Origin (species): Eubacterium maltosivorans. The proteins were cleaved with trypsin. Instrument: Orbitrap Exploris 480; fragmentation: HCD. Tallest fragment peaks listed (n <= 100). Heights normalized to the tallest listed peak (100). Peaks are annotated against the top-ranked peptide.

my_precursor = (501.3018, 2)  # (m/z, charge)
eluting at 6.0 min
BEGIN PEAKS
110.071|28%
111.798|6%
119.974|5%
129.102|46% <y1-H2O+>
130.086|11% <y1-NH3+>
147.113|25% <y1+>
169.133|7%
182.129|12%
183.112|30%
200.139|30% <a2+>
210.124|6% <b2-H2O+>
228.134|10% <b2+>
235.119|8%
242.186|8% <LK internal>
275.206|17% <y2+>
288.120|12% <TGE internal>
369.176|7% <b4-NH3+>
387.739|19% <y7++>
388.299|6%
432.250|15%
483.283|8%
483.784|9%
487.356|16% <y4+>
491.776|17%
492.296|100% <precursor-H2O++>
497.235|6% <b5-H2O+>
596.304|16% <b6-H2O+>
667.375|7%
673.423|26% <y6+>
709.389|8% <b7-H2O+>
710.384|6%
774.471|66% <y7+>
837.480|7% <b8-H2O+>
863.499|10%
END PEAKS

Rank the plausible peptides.
QVTGEVLKK
Confidence: 0.99